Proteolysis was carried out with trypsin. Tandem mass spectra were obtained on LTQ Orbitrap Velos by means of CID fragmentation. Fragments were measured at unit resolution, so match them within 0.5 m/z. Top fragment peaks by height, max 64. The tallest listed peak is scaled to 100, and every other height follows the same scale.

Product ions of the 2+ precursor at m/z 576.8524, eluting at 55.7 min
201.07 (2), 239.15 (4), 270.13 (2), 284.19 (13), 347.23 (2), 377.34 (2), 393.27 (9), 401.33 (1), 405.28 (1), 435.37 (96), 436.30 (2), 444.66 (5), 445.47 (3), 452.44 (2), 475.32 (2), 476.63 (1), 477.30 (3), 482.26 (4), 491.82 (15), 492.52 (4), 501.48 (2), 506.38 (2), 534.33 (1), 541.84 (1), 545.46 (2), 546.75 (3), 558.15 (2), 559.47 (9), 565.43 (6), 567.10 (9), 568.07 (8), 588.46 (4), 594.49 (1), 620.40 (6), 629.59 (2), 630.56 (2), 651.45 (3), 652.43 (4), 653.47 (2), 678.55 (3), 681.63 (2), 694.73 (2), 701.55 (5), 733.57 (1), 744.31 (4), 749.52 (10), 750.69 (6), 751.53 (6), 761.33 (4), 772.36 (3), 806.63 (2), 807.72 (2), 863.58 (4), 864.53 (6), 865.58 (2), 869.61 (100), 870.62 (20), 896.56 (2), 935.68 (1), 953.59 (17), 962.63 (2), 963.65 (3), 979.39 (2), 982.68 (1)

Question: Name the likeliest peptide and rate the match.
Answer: GLIPAIIQEAK (confident)

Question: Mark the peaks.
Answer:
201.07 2 unassigned
239.15 4 unassigned
270.13 2 unassigned
284.19 13 b3
347.23 2 y3
377.34 2 unassigned
393.27 9 unassigned
401.33 1 unassigned
405.28 1 unassigned
435.37 96 y8++
436.30 2 unassigned
444.66 5 unassigned
445.47 3 unassigned
452.44 2 unassigned
475.32 2 y4
476.63 1 unassigned
477.30 3 unassigned
482.26 4 unassigned
491.82 15 y9++
492.52 4 unassigned
501.48 2 unassigned
506.38 2 unassigned
534.33 1 unassigned
541.84 1 unassigned
545.46 2 unassigned
546.75 3 unassigned
558.15 2 unassigned
559.47 9 unassigned
565.43 6 b6
567.10 9 unassigned
568.07 8 unassigned
588.46 4 y5
594.49 1 unassigned
620.40 6 unassigned
629.59 2 unassigned
630.56 2 unassigned
651.45 3 unassigned
652.43 4 unassigned
653.47 2 unassigned
678.55 3 b7
681.63 2 unassigned
694.73 2 unassigned
701.55 5 y6
733.57 1 unassigned
744.31 4 unassigned
749.52 10 unassigned
750.69 6 unassigned
751.53 6 unassigned
761.33 4 unassigned
772.36 3 unassigned
806.63 2 b8
807.72 2 b8 13C
863.58 4 unassigned
864.53 6 unassigned
865.58 2 unassigned
869.61 100 y8
870.62 20 y8 13C
896.56 2 unassigned
935.68 1 b9
953.59 17 unassigned
962.63 2 unassigned
963.65 3 unassigned
979.39 2 unassigned
982.68 1 unassigned

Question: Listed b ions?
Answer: b3, b6, b7, b8 and b9.